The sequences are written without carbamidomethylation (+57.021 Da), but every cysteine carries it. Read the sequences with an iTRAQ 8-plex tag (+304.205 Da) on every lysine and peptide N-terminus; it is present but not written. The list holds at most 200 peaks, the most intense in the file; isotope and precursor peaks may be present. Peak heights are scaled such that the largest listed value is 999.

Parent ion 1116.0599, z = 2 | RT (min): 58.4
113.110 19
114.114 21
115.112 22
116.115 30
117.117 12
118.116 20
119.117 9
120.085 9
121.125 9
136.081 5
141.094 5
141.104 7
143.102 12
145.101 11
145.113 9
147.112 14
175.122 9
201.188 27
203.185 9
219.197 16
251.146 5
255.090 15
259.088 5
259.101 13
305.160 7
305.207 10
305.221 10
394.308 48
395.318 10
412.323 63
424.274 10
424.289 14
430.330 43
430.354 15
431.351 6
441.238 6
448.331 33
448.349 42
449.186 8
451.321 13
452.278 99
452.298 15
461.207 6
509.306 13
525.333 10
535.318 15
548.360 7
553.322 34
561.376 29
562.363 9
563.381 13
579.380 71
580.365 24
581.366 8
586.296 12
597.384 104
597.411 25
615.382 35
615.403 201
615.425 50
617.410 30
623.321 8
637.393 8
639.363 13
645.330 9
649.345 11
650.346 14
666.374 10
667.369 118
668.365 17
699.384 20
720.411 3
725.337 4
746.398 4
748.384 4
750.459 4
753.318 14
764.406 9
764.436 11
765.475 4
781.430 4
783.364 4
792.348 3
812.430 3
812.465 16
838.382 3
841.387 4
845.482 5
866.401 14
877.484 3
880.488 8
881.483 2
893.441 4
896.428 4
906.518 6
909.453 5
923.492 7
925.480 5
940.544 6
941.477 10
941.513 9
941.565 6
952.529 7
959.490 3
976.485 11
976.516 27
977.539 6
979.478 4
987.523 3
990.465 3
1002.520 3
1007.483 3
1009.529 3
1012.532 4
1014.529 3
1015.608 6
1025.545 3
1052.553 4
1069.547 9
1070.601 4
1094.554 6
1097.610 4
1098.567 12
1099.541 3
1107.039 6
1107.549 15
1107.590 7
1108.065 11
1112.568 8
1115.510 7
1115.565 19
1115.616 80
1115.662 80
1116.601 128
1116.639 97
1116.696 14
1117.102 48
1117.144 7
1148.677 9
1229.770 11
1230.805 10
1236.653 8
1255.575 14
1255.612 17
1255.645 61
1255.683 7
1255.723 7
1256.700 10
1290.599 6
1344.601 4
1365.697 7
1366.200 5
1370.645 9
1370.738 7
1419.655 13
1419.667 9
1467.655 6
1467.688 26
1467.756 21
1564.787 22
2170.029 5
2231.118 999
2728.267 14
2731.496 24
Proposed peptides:
- FTNPPDWQEILTYFR	0.99
Mods: only the fixed ones | Molecular formula: C99[13C]7H151N24[15N]O28 | Precursor error: -14.0 ppm | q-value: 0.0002 | Protein: ABC transporter E family member (Ahy_Scaffold1g107279, A0A444WV33) | Location: 134-148 | Organism: Arachis hypogaea | Neutral mass: 2230.105 Da | Order taken from the database: T12-F14
Ion assignments: 175.122 (y1); 586.296 (y4); 699.384 (y5); 812.465 (y6); 941.513 (y7); 1069.547 (y8); 1255.645 (y9); 1370.645 (y10); 1467.756 (y11); 1564.787 (y12); 452.278 (b1); 553.322 (b2); 667.369 (b3); 764.436 (b4); 976.516 (b6); 1419.667 (b9); 305.160 (y2-NH3); 923.492 (y7-H2O); 1052.553 (y8-NH3); 535.318 (b2-H2O); 650.346 (b3-NH3); 746.398 (b4-H2O); 959.490 (b6-NH3); 424.289 (a1); 525.333 (a2); 1107.549 (prec-NH3++); 113.110 (reporter ion); 114.114 (reporter ion); 115.112 (reporter ion); 116.115 (reporter ion); 117.117 (reporter ion); 118.116 (reporter ion); 119.117 (reporter ion)

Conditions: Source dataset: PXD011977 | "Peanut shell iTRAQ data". The analysed material came from Arachis hypogaea. The proteins underwent trypsin digestion. Recorded on TripleTOF 5600.